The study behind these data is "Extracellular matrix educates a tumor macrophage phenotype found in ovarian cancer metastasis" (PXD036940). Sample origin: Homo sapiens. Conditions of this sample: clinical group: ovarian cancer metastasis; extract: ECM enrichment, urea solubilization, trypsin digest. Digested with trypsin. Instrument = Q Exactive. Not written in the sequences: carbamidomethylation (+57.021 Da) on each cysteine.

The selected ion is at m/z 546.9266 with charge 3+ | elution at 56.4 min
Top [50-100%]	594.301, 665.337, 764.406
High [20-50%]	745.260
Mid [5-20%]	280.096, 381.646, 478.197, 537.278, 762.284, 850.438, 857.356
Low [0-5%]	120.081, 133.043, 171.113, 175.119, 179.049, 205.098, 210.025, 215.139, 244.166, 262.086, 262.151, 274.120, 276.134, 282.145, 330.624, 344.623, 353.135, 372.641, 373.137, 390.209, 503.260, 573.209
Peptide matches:
#1 QTCSNNGLVAGFQSR: confident, 99%
PTMs: only the fixed ones | Formula: C66H107N23O24S | Theoretical neutral mass: 1637.7580 Da | Mass error: -0.0 ppm | Bond coverage: 8 of 14 | Observed mass: 1637.758 Da | Order not fixed by the main ion series: Q1-G7
Assigned peaks:
F immonium 120.081
C(cam) immonium 133.043
internal-GL 171.113
y1 175.119
internal-GF 205.098
internal-TC 262.086
y2 262.151
internal-FQ 276.134
y3 390.209
y4 537.278
b5-H2O 573.209
y5 594.301
y6 665.337
b7-NH3 745.260
b7 762.284
y7 764.406
b8-H2O 857.356